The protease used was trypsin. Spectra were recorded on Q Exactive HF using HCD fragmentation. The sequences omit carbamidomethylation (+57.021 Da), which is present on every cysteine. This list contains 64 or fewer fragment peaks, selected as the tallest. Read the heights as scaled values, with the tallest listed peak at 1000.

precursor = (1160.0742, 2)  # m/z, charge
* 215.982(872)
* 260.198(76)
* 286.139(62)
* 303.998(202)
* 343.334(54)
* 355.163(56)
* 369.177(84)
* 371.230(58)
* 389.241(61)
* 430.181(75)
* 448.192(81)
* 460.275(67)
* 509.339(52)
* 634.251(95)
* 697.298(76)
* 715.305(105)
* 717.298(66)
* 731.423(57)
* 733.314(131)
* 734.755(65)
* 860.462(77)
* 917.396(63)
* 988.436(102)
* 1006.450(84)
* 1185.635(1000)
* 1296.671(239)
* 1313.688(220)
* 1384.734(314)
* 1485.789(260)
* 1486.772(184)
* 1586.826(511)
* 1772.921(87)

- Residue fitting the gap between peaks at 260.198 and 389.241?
  The observed gap, 129.043, agrees with the residue mass of glutamate (E), 129.043.

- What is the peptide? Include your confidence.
  GEVTCSVTTAQPLDEASLAELK
Certainty: confident, 99%

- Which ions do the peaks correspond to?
  260.198 y2, 286.139 b3, 369.177 b4-H2O, 371.230 y3-H2O, 389.241 y3, 460.275 y4, 634.251 b6, 715.305 b7-H2O, 731.423 y7, 733.314 b7, 860.462 y8, 917.396 b9-H2O, 988.436 b10-H2O, 1006.450 b10, 1185.635 y11, 1296.671 y12-NH3, 1313.688 y12, 1384.734 y13, 1485.789 y14, 1586.826 y15, 1772.921 y17